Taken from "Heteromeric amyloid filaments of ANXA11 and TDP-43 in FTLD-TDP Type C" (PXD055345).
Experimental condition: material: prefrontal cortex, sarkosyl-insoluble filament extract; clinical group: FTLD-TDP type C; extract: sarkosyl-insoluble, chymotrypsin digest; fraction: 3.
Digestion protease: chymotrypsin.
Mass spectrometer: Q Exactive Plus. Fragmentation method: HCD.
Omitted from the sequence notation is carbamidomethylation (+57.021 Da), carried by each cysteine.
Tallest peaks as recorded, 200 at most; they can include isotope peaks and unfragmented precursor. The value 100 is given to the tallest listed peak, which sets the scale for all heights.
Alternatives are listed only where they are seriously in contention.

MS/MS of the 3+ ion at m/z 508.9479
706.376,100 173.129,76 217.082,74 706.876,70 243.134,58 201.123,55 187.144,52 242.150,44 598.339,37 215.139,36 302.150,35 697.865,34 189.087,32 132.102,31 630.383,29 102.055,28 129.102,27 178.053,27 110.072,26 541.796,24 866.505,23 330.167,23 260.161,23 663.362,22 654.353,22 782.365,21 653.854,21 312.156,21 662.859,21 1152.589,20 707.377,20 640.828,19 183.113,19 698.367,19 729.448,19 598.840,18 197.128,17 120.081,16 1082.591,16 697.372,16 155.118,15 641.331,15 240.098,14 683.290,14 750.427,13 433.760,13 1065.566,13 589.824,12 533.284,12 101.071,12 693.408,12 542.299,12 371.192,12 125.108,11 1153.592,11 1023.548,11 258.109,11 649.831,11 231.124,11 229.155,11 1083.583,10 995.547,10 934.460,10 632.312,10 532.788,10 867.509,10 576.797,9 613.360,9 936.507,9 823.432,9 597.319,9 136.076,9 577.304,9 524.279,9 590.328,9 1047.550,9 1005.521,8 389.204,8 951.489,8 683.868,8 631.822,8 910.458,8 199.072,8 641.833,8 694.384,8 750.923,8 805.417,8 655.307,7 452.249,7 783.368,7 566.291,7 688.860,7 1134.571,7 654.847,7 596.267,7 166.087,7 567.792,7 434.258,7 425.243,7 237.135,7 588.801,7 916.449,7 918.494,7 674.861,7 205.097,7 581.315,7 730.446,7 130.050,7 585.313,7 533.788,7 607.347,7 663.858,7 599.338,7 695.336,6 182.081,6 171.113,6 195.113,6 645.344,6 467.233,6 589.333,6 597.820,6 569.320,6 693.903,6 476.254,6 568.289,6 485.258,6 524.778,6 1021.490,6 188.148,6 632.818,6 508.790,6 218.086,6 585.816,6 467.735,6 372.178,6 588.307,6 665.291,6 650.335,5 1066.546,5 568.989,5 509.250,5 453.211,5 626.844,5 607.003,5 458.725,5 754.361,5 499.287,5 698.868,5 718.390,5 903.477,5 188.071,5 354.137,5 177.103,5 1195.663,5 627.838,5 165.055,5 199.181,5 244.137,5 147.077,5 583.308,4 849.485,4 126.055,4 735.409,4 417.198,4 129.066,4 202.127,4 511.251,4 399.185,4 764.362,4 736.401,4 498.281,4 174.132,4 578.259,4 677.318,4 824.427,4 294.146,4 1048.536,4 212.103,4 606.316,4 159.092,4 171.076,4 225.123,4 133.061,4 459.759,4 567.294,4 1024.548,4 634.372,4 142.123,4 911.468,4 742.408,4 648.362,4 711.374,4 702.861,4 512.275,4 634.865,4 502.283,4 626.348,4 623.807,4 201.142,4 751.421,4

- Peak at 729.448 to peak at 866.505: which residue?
  The gap amounts to 137.057; the matching residue is histidine (H) at residue mass 137.059.

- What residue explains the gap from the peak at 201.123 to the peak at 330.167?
  A residue mass of 129.043, that of glutamate (E), matches the observed gap of 129.044.

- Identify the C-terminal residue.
  Leucine or isoleucine (L/I)

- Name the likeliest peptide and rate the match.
  LSELSEHVKLEQL (99%)

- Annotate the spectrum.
  101.071 is imm Q, 102.055 is imm E, 110.072 is imm H, 132.102 is y1, 173.129 is a2, 174.132 is a2 iso1, 183.113 is b2-H2O, 189.087 is int(SE-CO), 199.072 is int(SE-H2O), 201.123 is b2, 202.127 is b2 iso1, 217.082 is int(SE), 218.086 is int(SE) iso1, 237.135 is int(HV), 240.098 is int(EQ-H2O), 242.150 is y2-H2O, 243.134 is y2-NH3, 244.137 is y2-NH3 iso1, 258.109 is int(EQ), 260.161 is y2, 312.156 is b3-H2O, 330.167 is b3, 371.192 is y3-H2O, 372.178 is y3-NH3, 389.204 is y3, 417.198 is int(SELS), 425.243 is b4-H2O, 433.760 is y7^2, 434.258 is y7^2 iso1, 453.211 is int(SEHV), 485.258 is y4-NH3, 498.281 is y8^2, 499.287 is int(KLEQ), 502.283 is y4, 512.275 is b9^2, 532.788 is y9-H2O^2, 533.284 is y9-NH3^2, 533.788 is y9-NH3^2 iso1, 541.796 is y9^2, 542.299 is y9^2 iso1, 589.333 is y10-H2O^2, 589.824 is y10-NH3^2, 590.328 is y10-NH3^2 iso1, 598.339 is y10^2, 598.840 is y10^2 iso1, 599.338 is y10^2 iso2, 613.360 is y5-NH3, 630.383 is y5, 653.854 is y11-H2O^2, 654.353 is y11-H2O^2 iso1, 662.859 is y11^2, 663.362 is y11^2 iso1, 663.858 is y11^2 iso2, 688.860 is b12-NH3^2, 697.372 is b12^2, 697.865 is y12-NH3^2, 698.367 is y12-NH3^2 iso1, 698.868 is y12-NH3^2 iso2, 706.376 is y12^2, 706.876 is y12^2 iso1, 707.377 is y12^2 iso2, 729.448 is y6, 730.446 is y6 iso1, 849.485 is y7-NH3, 866.505 is y7, 867.509 is y7 iso1, 995.547 is y8, 1023.548 is b9, 1024.548 is b9 iso1, 1065.566 is y9-NH3, 1082.591 is y9, 1195.663 is y10

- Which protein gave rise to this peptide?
  Rho GTPase-activating protein 1 (ARHGAP1, Q07960), residues 192 to 204.